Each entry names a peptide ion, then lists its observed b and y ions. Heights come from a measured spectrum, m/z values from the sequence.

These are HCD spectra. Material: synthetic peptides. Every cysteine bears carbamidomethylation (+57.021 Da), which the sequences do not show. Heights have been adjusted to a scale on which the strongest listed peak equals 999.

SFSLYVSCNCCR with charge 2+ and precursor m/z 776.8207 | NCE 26
175.12 | 20 = y1
235.11 | 150 = b2
322.14 | 170 = b3
335.15 | 50 = y2
428.65 | 20 = y6++
435.22 | 80 = b4
495.18 | 30 = y3
559.71 | 50 = y8++
598.29 | 100 = b5
609.22 | 90 = y4
659.77 | 20 = y10++
697.36 | 30 = b6
769.25 | 160 = y5
856.29 | 999 = y6
955.35 | 679 = y7
1118.42 | 529 = y8
1231.50 | 50 = y9
1318.53 | 110 = y10

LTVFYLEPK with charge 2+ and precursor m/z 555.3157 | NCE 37
147.11 | 120 = y1
215.14 | 240 = b2
244.17 | 999 = y2
314.21 | 10 = b3
373.21 | 70 = y3
486.29 | 130 = y4
624.34 | 30 = b5
649.36 | 240 = y5
796.42 | 290 = y6
895.49 | 140 = y7
996.54 | 70 = y8

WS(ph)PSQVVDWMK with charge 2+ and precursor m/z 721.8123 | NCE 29
147.11 | 210 = y1
278.15 | 200 = y2
354.08 | 579 = b2
464.23 | 340 = y3
545.27 | 430 = y9++
579.26 | 280 = y4
678.33 | 330 = y5
777.40 | 320 = y6
905.45 | 160 = y7
992.49 | 360 = y8
1089.54 | 999 = y9

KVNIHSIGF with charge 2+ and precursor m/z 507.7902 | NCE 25
166.09 | 300 = y1
223.11 | 769 = y2
228.17 | 100 = b2
296.68 | 70 = b5++
336.19 | 200 = y3
340.20 | 689 = b6++
342.21 | 80 = b3
396.74 | 959 = b7++
423.22 | 200 = y4
425.25 | 999 = b8++
455.30 | 270 = b4
560.28 | 559 = y5
592.36 | 599 = b5
673.37 | 100 = y6
679.39 | 559 = b6
787.41 | 460 = y7
792.47 | 480 = b7
849.49 | 160 = b8
886.48 | 400 = y8

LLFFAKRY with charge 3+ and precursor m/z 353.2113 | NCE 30
269.16 | 30 = y4++
338.18 | 80 = y2
342.70 | 380 = y5++
374.24 | 110 = b3
416.23 | 390 = y6++
466.28 | 210 = y3
472.77 | 80 = y7++
521.31 | 150 = b4
537.31 | 809 = y4
684.38 | 999 = y5
831.45 | 210 = y6

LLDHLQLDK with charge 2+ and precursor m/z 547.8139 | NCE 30
147.11 | 360 = y1
227.18 | 220 = b2
262.14 | 280 = y2
342.20 | 110 = b3
375.22 | 150 = y3
377.22 | 290 = y6++
434.73 | 599 = y7++
474.76 | 20 = b8++
479.26 | 190 = b4
491.27 | 659 = y8++
503.28 | 170 = y4
592.35 | 170 = b5
616.37 | 310 = y5
720.40 | 280 = b6
753.43 | 370 = y6
833.49 | 150 = b7
868.45 | 999 = y7
948.51 | 270 = b8
981.54 | 200 = y8

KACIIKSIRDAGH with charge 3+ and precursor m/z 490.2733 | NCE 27
156.08 | 874 = y1
498.78 | 125 = y9++
593.34 | 250 = b10++
635.34 | 624 = y11++
657.37 | 500 = b12++
670.86 | 999 = y12++
755.38 | 125 = y7

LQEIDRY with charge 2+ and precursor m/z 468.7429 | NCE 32
182.08 | 20 = y1
242.15 | 110 = b2
338.18 | 160 = y2
371.19 | 10 = b3
453.21 | 110 = y3
566.29 | 250 = y4
695.34 | 999 = y5
823.39 | 90 = y6

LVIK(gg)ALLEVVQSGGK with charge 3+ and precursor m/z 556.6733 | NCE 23
147.11 | 30 = y1
213.16 | 240 = b2
261.16 | 100 = y3
337.70 | 50 = y7++
348.19 | 40 = y4
376.76 | 40 = b6++
402.22 | 80 = y8++
433.30 | 50 = b7++
458.76 | 60 = y9++
476.25 | 150 = y5
497.82 | 80 = b8++
575.31 | 270 = y6
671.89 | 130 = y12++
674.38 | 260 = y7
704.43 | 70 = b12++
728.43 | 999 = y13++
752.50 | 120 = b6
803.43 | 240 = y8
916.51 | 60 = y9
994.63 | 100 = b8
1093.70 | 70 = b9

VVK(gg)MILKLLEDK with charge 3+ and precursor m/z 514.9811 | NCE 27
147.11 | 40 = y1
199.14 | 120 = b2
262.14 | 110 = y2
373.23 | 40 = y6++
391.18 | 30 = y3
429.77 | 30 = y7++
441.28 | 30 = b3
463.80 | 10 = b7++
486.31 | 10 = y8++
504.27 | 50 = y4
520.34 | 20 = b8++
551.83 | 80 = y9++
572.32 | 20 = b4
576.88 | 10 = b9++
617.35 | 90 = y5
641.40 | 20 = b10++
672.90 | 999 = y10++
685.41 | 40 = b5
722.43 | 390 = y11++
745.45 | 50 = y6
798.49 | 40 = b6
858.53 | 40 = y7
971.61 | 30 = y8
1102.65 | 20 = y9

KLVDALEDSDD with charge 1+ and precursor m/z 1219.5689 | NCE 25
341.25 | 70 = b3
451.13 | 40 = y4
456.28 | 529 = b4
527.32 | 350 = b5
580.17 | 60 = y5
640.40 | 739 = b6
764.29 | 170 = y7
769.45 | 649 = b7
879.32 | 140 = y8
884.47 | 999 = b8
971.50 | 400 = b9
978.39 | 90 = y9
1086.53 | 829 = b10
1091.47 | 70 = y10

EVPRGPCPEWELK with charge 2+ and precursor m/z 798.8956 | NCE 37
147.11 | 759 = y1
229.12 | 50 = b2
260.20 | 639 = y2
389.24 | 80 = y3
482.27 | 80 = b4
575.32 | 80 = y4
604.78 | 180 = b10++
669.30 | 60 = b11++
684.84 | 190 = y11++
796.38 | 230 = b7
801.41 | 150 = y6
893.43 | 80 = b8
1022.47 | 999 = b9
1208.55 | 350 = b10
1337.59 | 669 = b11
1368.67 | 90 = y11